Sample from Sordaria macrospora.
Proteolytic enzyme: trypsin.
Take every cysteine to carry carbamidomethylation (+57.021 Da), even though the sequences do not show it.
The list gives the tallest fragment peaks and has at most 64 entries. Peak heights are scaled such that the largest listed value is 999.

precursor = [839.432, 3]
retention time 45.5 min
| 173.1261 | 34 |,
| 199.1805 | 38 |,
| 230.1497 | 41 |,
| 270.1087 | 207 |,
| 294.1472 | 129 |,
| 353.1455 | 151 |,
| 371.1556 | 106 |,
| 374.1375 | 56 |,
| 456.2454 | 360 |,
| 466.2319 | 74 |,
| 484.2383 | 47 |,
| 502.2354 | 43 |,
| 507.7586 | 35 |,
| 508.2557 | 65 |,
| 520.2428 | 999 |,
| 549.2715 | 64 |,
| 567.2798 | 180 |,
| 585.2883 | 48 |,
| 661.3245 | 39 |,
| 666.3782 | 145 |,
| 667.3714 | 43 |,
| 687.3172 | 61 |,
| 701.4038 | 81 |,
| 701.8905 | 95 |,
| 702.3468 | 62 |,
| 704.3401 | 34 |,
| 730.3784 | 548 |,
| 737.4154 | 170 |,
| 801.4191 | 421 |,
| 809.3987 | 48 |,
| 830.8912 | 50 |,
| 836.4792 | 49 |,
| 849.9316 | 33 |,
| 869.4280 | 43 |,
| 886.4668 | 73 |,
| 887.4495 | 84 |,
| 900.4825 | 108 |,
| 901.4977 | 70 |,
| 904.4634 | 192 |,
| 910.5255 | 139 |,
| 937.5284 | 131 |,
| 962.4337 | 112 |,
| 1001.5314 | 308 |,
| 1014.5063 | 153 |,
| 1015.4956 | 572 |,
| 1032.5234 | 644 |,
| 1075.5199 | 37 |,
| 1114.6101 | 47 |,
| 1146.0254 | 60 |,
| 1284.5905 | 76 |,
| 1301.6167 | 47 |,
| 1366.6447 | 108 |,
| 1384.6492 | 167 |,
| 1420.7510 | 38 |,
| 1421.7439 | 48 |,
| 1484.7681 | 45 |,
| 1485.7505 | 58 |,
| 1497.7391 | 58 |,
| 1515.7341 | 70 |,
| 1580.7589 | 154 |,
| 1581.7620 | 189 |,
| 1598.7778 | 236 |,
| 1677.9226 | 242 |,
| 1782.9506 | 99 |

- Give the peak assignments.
  230.1497 y2-CH4SO+
270.1087 int. PGD
294.1472 y2+
371.1556 int. PGDT
374.1375 int. PEM[Oxidation]
456.2454 y4-CH4SO+
484.2383 int. PGDTL
502.2354 y4-H2O+
507.7586 b9-H2O++
508.2557 b9-NH3++
520.2428 y4+
549.2715 b5-H2O+
567.2798 b5+
585.2883 b11-NH3++
666.3782 y6-CH4SO+
687.3172 b6-NH3+
704.3401 b6+
730.3784 y6+
737.4154 y7-CH4SO+
801.4191 y7+
836.4792 y8-CH4SO+
849.9316 b16-NH3++
886.4668 b8-H2O+
887.4495 b8-NH3+
900.4825 y8+
904.4634 b8+
937.5284 y9-CH4SO+
1001.5314 y9+
1014.5063 b9-H2O+
1015.4956 b9-NH3+
1032.5234 b9+
1114.6101 y10+
1284.5905 b12-NH3+
1301.6167 b12+
1384.6492 b13-H2O+
1484.7681 y14+
1497.7391 b14-H2O+
1515.7341 b14+
1598.7778 b15-H2O+

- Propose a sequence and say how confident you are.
  QSTHLHSLQPGDTLTVAPIPEM[Oxidation]K (confidence 99%)

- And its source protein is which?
  NADH-cytochrome b5 reductase (SMACR_03076, A0A8S8ZR34), residues 158 to 180.

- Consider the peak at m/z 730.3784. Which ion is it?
  mz=730.3784; ion=y6+; description=the last 6 residues (PIPEMK), charge 1+

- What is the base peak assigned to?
  The peak at m/z 520.2428 comes from y4+, that is, the last 4 residues (PEMK), charge 1+.